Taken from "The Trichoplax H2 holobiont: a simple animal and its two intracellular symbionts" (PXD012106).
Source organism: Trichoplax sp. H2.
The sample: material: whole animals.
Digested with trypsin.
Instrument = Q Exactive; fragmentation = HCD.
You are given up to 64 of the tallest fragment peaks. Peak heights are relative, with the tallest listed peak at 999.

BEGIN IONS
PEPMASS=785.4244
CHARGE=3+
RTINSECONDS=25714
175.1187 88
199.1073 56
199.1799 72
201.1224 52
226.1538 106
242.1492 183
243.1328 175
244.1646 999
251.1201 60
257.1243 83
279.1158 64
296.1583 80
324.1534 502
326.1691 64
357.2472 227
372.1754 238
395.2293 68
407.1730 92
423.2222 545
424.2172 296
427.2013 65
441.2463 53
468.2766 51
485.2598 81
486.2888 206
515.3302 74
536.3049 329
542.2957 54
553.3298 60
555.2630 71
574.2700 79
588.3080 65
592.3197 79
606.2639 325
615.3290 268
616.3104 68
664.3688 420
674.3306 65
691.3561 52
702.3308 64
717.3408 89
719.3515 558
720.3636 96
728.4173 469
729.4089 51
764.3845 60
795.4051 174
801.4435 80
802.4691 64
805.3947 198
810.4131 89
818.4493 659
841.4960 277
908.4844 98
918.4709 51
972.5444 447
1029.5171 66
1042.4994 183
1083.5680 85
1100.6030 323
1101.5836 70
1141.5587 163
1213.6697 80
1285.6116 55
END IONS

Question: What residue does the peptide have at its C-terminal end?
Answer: Lysine [K].

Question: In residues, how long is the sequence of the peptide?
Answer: 20 residues in total.

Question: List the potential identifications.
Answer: MFQQALPPEVIQMIIEELPK
How sure: near certain

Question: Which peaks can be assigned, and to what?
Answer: y2+ 244.16, y14++ 818.45, b6+ 719.35, PPEV internal 423.22, PPE internal 324.15, y6+ 728.42, y8+ 972.54, PPEVI internal 536.30, b5+ 606.26, y9+ 1100.60, y7+ 841.50, y5+ 615.33, IEE internal 372.18, y3+ 357.25, y4+ 486.29, IQ internal 242.15, b9+ 1042.50, IE internal 243.13, b10+ 1141.56, y2-H2O+ 226.15, b3+ 407.17, y9-NH3+ 1083.57, QQ internal 257.12, IIEE internal 485.26, y10+ 1213.67, b6-NH3+ 702.33, PEV internal 326.17, b2+ 279.12, a2+ 251.12, y9-NH3++ 542.30, QQAL internal 441.25, a6+ 691.36, y4-H2O+ 468.28

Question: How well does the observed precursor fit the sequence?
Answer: The mass error is +3.7 ppm, as the calculated m/z is 785.4215.